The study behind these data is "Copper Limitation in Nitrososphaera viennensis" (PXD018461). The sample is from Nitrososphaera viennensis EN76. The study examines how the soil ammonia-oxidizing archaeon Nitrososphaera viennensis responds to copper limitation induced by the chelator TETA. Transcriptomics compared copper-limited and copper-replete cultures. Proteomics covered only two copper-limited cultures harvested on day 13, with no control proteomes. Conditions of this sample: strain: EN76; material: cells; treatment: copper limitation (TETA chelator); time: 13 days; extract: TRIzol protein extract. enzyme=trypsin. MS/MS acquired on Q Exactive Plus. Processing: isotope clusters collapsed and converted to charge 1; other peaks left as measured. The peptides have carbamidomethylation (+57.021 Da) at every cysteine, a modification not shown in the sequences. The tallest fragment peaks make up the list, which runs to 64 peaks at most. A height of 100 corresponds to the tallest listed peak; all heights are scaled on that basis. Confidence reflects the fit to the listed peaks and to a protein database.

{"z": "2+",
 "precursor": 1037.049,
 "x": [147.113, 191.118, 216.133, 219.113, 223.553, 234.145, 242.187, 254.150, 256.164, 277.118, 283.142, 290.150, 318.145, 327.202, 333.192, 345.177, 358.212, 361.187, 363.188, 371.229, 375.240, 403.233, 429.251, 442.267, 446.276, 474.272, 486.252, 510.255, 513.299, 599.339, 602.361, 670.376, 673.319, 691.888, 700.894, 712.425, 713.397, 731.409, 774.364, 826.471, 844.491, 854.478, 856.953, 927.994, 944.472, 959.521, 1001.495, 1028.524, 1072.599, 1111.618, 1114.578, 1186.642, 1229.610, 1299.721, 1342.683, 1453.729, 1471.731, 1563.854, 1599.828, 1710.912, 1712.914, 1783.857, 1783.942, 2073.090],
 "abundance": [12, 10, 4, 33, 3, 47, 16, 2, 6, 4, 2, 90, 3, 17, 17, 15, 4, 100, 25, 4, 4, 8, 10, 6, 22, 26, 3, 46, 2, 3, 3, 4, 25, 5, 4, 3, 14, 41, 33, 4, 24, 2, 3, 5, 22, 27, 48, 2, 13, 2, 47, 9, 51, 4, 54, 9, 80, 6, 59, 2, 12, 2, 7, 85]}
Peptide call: AFAALKELDLGGITYFESK 99%
Mods: none | Theoretical neutral mass: 2072.0830 Da | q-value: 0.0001 | Organism: Nitrososphaera viennensis | Neutral mass: 2072.083 Da
Fragment ions: y1 (147.113); y2 (234.145); y3 (363.188); y4 (510.255); y5 (673.319); y6 (774.364); y8 (944.472); y9 (1001.495); y10 (1114.578); y11 (1229.610); y12 (1342.683); y13 (1471.731); y14 (1599.828); y15 (1712.914); y15^2+ (856.953); y16 (1783.942); y17^2+ (927.994); b2 (219.113); b3 (290.150); b4 (361.187); b5 (474.272); b6 (602.361); b7 (731.409); b8 (844.491); b9 (959.521); b10 (1072.599); b12 (1186.642); b13 (1299.721); b14^2+ (700.894); b15 (1563.854); b16 (1710.912); y2-H2O (216.133); y3-H2O (345.177); y13-H2O (1453.729); b7-H2O (713.397); b11-H2O (1111.618); b14-H2O^2+ (691.888); a2 (191.118); a4 (333.192); a5 (446.276); p-NH3^2+ (1028.524); p (2073.090); internal LK (242.187); internal AAL (256.164); internal FE (277.118); internal LKE (371.229); internal FAAL (403.233); internal ALKE (442.267); internal KELD (486.252)